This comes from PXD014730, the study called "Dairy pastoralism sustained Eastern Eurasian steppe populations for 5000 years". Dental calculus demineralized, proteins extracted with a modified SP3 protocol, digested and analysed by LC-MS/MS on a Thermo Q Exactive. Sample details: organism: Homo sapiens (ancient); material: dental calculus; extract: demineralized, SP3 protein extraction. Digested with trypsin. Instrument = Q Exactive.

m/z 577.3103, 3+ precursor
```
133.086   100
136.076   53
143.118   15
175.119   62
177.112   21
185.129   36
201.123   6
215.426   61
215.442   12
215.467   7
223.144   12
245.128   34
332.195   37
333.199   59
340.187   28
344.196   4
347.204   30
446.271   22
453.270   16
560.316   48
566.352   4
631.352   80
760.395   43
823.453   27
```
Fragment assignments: y(1) = 175.119 | y(3) = 347.204 | y(4) = 446.271 | y(5) = 560.316 | y(6) = 631.352 | y(7) = 760.395 | b(3) = 340.187 | b(4) = 453.270 | b(5) = 566.352 | b(7) = 823.453 | int(VT) = 201.123
Interpretation: LPELLEQFEANVTAR (0.99)
Calculated mass: 1728.9046 Da
Mass error: +2.6 ppm
Matched intensity: 45%
Cleavages seen: 10 of 14